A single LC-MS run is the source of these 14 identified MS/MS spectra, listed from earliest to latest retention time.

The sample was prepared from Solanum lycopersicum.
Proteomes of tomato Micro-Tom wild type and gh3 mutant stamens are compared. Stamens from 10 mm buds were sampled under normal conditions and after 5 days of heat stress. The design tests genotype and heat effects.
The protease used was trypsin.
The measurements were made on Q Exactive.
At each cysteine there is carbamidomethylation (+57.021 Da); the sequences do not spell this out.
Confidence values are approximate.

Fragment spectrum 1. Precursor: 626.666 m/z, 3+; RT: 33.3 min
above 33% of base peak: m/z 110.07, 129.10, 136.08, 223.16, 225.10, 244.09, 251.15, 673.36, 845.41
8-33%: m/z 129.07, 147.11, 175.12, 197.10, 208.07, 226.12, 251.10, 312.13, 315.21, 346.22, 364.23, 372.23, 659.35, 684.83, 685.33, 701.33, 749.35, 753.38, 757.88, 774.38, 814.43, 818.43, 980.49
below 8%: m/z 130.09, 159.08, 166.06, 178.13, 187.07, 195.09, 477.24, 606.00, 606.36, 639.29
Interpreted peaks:
y1 +R	175.12
y4 +TNS	477.24
y6 +PV	673.36
y12 2+	701.33
y13 2+ +L	757.88
y14 2+ +I	814.43
b2 +HI	251.15
b3 +I	364.23
b5 +LE	606.36
b3-H2O	346.22
a2	223.16
immonium H	110.07
Top candidate: HIILENNENKPVTNSR
Match probability: 90%
Other contenders: none
Formula: C79H132N26O27
Calculated monoisotopic mass: 1876.9755 Da
Bonds covered: 7 of 15

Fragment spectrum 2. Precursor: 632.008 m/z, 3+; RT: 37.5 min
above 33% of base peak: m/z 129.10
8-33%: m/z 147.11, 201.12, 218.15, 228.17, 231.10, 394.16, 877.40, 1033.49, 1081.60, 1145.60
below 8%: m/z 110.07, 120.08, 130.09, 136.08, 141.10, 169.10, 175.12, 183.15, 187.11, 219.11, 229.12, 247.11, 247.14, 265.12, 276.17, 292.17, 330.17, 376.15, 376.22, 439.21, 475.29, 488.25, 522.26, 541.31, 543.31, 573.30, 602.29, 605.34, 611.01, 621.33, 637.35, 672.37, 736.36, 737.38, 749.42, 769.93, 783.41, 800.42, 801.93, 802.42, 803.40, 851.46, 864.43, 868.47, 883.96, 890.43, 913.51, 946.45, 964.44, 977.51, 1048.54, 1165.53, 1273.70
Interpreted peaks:
y1 +K	147.11
y2 +A	218.15
y4 +SA	376.22
y5 +V	475.29
y7 +NM[Oxidation]	736.36
y8 +Q	864.43
y9 +L	977.51
y10 +A	1048.54
y11 +P	1145.60
y11 2+	573.30
y12 +K	1273.70
y12 2+	637.35
y15 2+ +TEV	801.93
b2 +KY	292.17
b4 +TE	522.26
b5 +V	621.33
b6 +K	749.42
y1-H2O	129.10
y1-NH3	130.09
y2-NH3	201.12
y7-CH4SO	672.37
y9-CH4SO	913.51
y11-CH4SO	1081.60
y11-CH4SO 2+	541.31
y15-CH4SO 2+	769.93
int(TEV)	330.17
int(YTE-H2O)	376.15
int(YTE)	394.16
immonium Y	136.08
Top candidate: KYTEVKPALQNM[Oxidation]VSAAK
Match probability: 99%
Other contenders: none
Formula: C83H140N22O26S
Calculated monoisotopic mass: 1893.0030 Da
Bonds covered: 12 of 16

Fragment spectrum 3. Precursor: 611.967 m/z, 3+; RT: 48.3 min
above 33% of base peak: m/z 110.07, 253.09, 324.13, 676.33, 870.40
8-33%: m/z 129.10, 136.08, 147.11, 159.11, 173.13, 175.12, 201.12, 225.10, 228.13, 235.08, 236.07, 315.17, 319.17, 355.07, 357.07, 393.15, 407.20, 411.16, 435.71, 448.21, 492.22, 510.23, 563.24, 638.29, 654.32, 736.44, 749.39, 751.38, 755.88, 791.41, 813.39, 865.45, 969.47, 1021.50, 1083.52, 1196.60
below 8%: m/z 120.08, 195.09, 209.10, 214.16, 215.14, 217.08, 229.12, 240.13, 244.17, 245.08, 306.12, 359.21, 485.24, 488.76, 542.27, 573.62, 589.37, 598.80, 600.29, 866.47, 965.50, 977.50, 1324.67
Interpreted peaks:
y1 +R	175.12
y3 +SG	319.17
y4 +E	448.21
y5 +D	563.24
y6 +L	676.33
y7 +H	813.39
y7 2+	407.20
y8 +G	870.40
y8 2+	435.71
y9 +V	969.47
y9 2+	485.24
y10 +N	1083.52
y10 2+	542.27
y11 +L	1196.60
y11 2+	598.80
y12 +Q	1324.67
y14 2+ +SV	755.88
y15 2+ +A	791.41
y16 3+ +H	573.62
b2 +DH	253.09
b3 +A	324.13
b4 +S	411.16
b5 +V	510.23
b6 +Q	638.29
b7 +L	751.38
b10 +NVG	1021.50
y12-NH3 2+	654.32
b2-H2O	235.08
b3-H2O	306.12
b4-H2O	393.15
b5-H2O	492.22
a2	225.10
int(GH)	195.09
int(LD-CO)	201.12
int(HA)	209.10
int(ES)	217.08
int(VQ)	228.13
int(LD)	229.12
int(DE)	245.08
int(SVQ)	315.17
immonium H	110.07
Top candidate: DHASVQLNVGHLDESGR
Match probability: 99%
Other contenders: none
Formula: C75H120N26O28
Calculated monoisotopic mass: 1832.8765 Da
Bonds covered: 15 of 16

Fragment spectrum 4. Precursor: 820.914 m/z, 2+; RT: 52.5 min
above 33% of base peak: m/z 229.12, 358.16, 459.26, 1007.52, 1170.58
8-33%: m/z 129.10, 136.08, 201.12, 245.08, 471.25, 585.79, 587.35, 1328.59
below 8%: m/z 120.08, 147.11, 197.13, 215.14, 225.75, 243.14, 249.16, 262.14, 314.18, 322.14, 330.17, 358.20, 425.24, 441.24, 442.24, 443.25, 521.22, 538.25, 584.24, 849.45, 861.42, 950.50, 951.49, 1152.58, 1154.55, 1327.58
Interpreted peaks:
y1 +K	147.11
y4 +PSQ	459.26
y5 +K	587.35
y7 +FD	849.45
y8 +T	950.50
y9 +G	1007.52
y10 +Y	1170.58
y10 2+	585.79
b2 +LD	229.12
b3 +E	358.16
b4 +I	471.25
y1-H2O	129.10
y4-H2O	441.24
a2	201.12
a3	330.17
a4	443.25
int(EI-CO)	215.14
int(EI)	243.14
int(DE)	245.08
int(YGT)	322.14
immonium F	120.08
immonium Y	136.08
Top candidate: LDEIYGTFDKPSQK
Match probability: 99%
Other contenders: none
Formula: C74H113N17O25
Calculated monoisotopic mass: 1639.8094 Da
Bonds covered: 9 of 13

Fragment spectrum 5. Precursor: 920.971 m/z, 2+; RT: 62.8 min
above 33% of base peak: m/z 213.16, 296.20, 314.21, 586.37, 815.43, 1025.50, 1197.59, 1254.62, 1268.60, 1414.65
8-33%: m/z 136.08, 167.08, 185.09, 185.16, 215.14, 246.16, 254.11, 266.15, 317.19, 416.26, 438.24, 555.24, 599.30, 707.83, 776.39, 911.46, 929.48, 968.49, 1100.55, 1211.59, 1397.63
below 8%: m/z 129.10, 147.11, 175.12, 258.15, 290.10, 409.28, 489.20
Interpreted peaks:
y1 +R	175.12
y2 +A	246.16
y3 +A	317.19
y4 +V	416.26
y6 +GL	586.37
y9 +GGD	815.43
y10 +N	929.48
y12 +GN	1100.55
y13 +P	1197.59
y13 2+	599.30
y14 +G	1254.62
y15 +C	1414.65
y15 2+	707.83
b2 +VL	213.16
b3 +T	314.21
y10-H2O	911.46
y11-H2O	1025.50
y15-NH3	1397.63
b3-H2O	296.20
b4-H2O	409.28
a2	185.16
int(LT)	215.14
Top candidate: VLTICGPGNNGGDGLVAAR
Match probability: 99%
Other contenders: none
Formula: C76H129N25O26S
Calculated monoisotopic mass: 1839.9261 Da
Bonds covered: 13 of 18
Probably mixed in: SDSPSVGWGGPGGYVYQK (2+), giving y1 147.11, b3 290.10, y3 438.24, y11 1211.59, y12 1268.60

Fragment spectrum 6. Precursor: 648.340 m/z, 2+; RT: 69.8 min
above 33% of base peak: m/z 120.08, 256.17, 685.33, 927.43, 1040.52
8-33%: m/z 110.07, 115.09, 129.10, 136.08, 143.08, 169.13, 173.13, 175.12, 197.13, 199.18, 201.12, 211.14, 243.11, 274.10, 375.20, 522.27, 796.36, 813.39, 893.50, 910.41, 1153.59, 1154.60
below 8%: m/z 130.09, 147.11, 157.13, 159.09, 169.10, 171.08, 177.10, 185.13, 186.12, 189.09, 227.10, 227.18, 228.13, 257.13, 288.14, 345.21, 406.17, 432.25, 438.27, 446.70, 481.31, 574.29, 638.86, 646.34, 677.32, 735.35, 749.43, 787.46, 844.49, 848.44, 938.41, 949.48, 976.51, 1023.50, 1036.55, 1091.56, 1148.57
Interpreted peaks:
y1 +R	175.12
y3 +AE	375.20
y4 +F	522.27
y5 +Y	685.33
y6 +Q	813.39
y7 +N	927.43
y8 +L	1040.52
y9 +L	1153.59
b2 +AA	143.08
b3 +L	256.17
y6-NH3	796.36
y7-NH3	910.41
y8-NH3	1023.50
a2	115.09
int(AL-CO)	157.13
int(AL)	185.13
int(LL-CO)	199.18
int(LL)	227.18
int(LN)	228.13
int(NQ)	243.11
int(NQY)	406.17
immonium F	120.08
immonium Y	136.08
y9 isotope	1154.60
Top candidate: AALLNQYFAER
Match probability: 99%
Other contenders: none
Formula: C59H90N16O17
Calculated monoisotopic mass: 1294.6670 Da
Bonds covered: 8 of 10

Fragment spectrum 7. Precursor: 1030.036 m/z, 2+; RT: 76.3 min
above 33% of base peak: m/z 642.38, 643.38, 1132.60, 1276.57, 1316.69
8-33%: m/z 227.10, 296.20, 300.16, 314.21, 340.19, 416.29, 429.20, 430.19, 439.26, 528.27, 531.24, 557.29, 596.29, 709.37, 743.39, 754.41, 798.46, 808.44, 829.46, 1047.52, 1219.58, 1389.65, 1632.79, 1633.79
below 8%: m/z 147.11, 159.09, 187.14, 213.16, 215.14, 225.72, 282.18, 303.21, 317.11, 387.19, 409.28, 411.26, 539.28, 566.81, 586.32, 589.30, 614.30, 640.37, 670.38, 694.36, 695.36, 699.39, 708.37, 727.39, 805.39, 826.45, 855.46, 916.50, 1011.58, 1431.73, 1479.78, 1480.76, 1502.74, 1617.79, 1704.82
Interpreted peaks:
y1 +K	147.11
y10	1132.60
y10 2+	566.81
y12 +PS	1316.69
y13 +D	1431.73
y15 +SN	1632.79
b2 +VL	213.16
b3 +T	314.21
b7	743.39
b3-H2O	296.20
b4-H2O	409.28
int(SND)	317.11
int(LSND)	430.19
y15 isotope	1633.79
Top candidate: VLTLSNDPSPGYNIEQLAK
Match probability: 90%
Other contenders: none
Formula: C91H147N23O31
Calculated monoisotopic mass: 2058.0633 Da
Bonds covered: 7 of 18

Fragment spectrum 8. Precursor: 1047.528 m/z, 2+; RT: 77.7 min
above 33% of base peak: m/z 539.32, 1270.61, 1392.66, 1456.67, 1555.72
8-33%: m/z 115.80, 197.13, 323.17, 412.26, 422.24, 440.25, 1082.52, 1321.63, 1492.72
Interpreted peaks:
y10	1082.52
y12 +GM	1270.61
y14 +AD	1456.67
y15 +V	1555.72
b5	440.25
b6 +V	539.32
y13-CH4SO	1321.63
y14-CH4SO	1392.66
b4-H2O	323.17
b5-H2O	422.24
a5	412.26
int(PV)	197.13
Top candidate: VSGPVVVADGMGGAAM[Oxidation]YELVR
Match probability: 85%
Other contenders: VSGPVVVADGM[Oxidation]GGAAMYELVR [5%]
Localization is not certain.
Formula: C90H148N24O29S2
Calculated monoisotopic mass: 2093.0285 Da
Bonds covered: 5 of 20

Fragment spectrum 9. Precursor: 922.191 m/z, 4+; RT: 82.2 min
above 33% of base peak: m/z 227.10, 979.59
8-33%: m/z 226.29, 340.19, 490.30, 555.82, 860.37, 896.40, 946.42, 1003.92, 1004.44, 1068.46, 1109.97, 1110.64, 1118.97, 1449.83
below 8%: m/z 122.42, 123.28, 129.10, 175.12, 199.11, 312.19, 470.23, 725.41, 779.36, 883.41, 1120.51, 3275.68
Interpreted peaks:
y9	979.59
y9 2+	490.30
y10 +M	1110.64
y10 2+	555.82
y13 +PEL	1449.83
y13 2+	725.41
b4	470.23
b9	883.41
b16 2+	860.37
b18 2+ +AT	946.42
b19 2+ +D	1003.92
b20 2+ +E	1068.46
b21 2+ +T	1118.97
y1-H2O	129.10
b4-NH3 2+	227.10
b21-H2O 2+	1109.97
int(TP)	199.11
int(PLT)	312.19
int(PEL)	340.19
Top candidate: KPEDIGAGDQGHM[Oxidation]FGYATDETPELMPLTHVLATK
Match probability: 90%
Other contenders: none
Formula: C161H249N41O54S2
Calculated monoisotopic mass: 3684.7440 Da
Bonds covered: 9 of 33

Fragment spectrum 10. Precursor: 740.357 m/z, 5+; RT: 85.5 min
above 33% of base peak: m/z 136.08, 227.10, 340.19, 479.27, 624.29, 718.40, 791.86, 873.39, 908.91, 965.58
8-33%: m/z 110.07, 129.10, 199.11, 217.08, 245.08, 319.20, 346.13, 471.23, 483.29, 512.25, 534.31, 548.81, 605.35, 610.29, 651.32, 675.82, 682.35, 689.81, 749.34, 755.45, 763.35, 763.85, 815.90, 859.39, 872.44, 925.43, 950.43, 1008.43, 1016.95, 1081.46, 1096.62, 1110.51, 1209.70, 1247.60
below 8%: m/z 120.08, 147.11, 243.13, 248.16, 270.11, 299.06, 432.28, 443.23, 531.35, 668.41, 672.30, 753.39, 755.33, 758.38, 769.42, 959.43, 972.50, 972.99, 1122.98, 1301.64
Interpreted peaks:
y1 +K	147.11
y2 +T	248.16
y3 +A	319.20
y4 +L	432.28
y5 +V	531.35
y6 +H	668.41
y9 +PLS	965.58
y9 2+	483.29
y10 +M	1096.62
y10 2+	548.81
y11 +L	1209.70
y11 2+	605.35
y13 2+ +PE	718.40
y13 3+	479.27
b4	512.25
b6 +IG	682.35
b7 +A	753.39
b9 +GD	925.43
b11 +QG	1110.51
b12 2+ +H	624.29
b13 2+ +M	689.81
b14 2+ +F	763.35
b15 2+ +G	791.86
b16 2+ +Y	873.39
b17 2+ +A	908.91
b18 2+ +T	959.43
b19 2+ +D	1016.95
b20 2+ +E	1081.46
y1-H2O	129.10
b18-H2O 2+	950.43
b19-NH3 2+	1008.43
b21-H2O 2+	1122.98
int(TP)	199.11
int(TD)	217.08
int(PE)	227.10
int(EI)	243.13
int(DE)	245.08
int(PEL)	340.19
int(TDE)	346.13
int(PELM)	471.23
int(PLSHV)	534.31
immonium H	110.07
immonium F	120.08
immonium Y	136.08
b14 2+ isotope	763.85
Top candidate: RPEEIGAGDQGHMFGYATDETPELMPLSHVLATK
Match probability: 99%
Other contenders: none
Formula: C161H249N43O53S2
Calculated monoisotopic mass: 3696.7552 Da
Bonds covered: 24 of 33

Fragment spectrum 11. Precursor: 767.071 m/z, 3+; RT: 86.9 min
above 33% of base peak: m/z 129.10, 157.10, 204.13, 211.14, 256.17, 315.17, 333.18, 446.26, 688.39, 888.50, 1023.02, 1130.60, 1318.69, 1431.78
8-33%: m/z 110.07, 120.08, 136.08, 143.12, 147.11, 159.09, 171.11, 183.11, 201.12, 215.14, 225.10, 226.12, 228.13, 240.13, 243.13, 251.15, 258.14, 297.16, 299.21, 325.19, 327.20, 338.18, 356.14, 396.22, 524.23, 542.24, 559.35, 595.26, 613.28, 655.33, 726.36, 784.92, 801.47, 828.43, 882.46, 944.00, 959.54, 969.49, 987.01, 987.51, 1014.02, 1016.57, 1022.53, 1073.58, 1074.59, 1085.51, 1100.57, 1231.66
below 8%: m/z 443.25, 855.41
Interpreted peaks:
y1 +K	147.11
y2 +G	204.13
y3 +E	333.18
y4 +L	446.26
y5 +L	559.35
y6 +E	688.39
y7 +L	801.47
y8 +S	888.50
y9 +A	959.54
y10 +G	1016.57
y11 +G	1073.58
y12 +G	1130.60
y13 +T	1231.66
y14 +S	1318.69
y15 +I	1431.78
y16 2+ +H	784.92
y17 2+ +S	828.43
y20 2+ +SVM	987.01
y21 2+ +A	1022.53
y23 2+ +GV	1100.57
b2 +VG	157.10
b3 +V	256.17
b4 +A	327.20
y3-H2O	315.17
y21-NH3 2+	1014.02
b5-H2O	396.22
a2	129.10
a4	299.21
int(VA-CO)	143.12
int(VA)	171.11
int(IS-H2O)	183.11
int(IS)	201.12
int(LE-CO)	215.14
int(SH)	225.10
int(GVA)	228.13
int(VAS-H2O)	240.13
int(LE)	243.13
int(HI)	251.15
int(VAS)	258.14
int(SHI)	338.18
int(MSH)	356.14
int(SLEL)	443.25
immonium H	110.07
y20 2+ isotope	987.51
y11 isotope	1074.59
Top candidate: VGVASVMSHISTGGGASLELLEGK
Match probability: 99%
Other contenders: none
Formula: C98H167N27O34S
Calculated monoisotopic mass: 2298.1889 Da
Bonds covered: 21 of 23

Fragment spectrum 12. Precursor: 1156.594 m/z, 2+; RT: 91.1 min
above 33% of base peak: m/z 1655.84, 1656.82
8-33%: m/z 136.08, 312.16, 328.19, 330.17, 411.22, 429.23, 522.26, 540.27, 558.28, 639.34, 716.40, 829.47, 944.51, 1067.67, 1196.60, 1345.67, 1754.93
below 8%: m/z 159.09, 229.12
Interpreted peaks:
y7	716.40
y8 +I	829.47
y9 +D	944.51
y12 +SWQ	1345.67
y15 +PNV	1655.84
y16 +V	1754.93
b3 +ETV	330.17
b4 +V	429.23
b5 +E	558.28
b3-H2O	312.16
b4-H2O	411.22
b5-H2O	540.27
b6-H2O	639.34
int(VE)	229.12
int(VVE)	328.19
immonium W	159.09
Top candidate: ETVVEVPNVSWQDIGGLENVK
Match probability: 90%
Other contenders: none
Formula: C102H162N26O35
Calculated monoisotopic mass: 2311.1696 Da
Bonds covered: 8 of 20

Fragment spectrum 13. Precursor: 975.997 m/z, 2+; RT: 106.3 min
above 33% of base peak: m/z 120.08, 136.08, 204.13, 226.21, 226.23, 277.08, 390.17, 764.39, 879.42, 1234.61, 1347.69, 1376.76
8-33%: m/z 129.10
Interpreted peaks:
y2 +GK	204.13
y7	764.39
y8 +D	879.42
y11 +NQL	1234.61
y12 +L	1347.69
y1-H2O	129.10
int(M[Oxidation]E)	277.08
int(LM[Oxidation]E)	390.17
immonium F	120.08
Top candidate: TLM[Oxidation]ELLNQLDGFDQLGK
Match probability: 90%
Other contenders: none
Formula: C85H139N21O29S
Calculated monoisotopic mass: 1949.9768 Da
Bonds covered: 5 of 16

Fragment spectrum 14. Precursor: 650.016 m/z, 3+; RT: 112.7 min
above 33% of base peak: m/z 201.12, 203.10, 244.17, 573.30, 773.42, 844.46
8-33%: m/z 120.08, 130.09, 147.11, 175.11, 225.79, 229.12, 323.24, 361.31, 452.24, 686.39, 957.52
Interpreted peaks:
y1 +K	147.11
y2 +P	244.17
y6	573.30
y7 +L	686.39
y8 +S	773.42
y9 +A	844.46
b2 +TT	203.10
y1-NH3	130.09
a2	175.11
int(SL)	201.12
Top candidate: TTLTAALTM[Oxidation]ALASLGNSAPK
Match probability: 90%
Other contenders: none
Formula: C83H146N22O29S
Calculated monoisotopic mass: 1947.0347 Da
Bonds covered: 7 of 19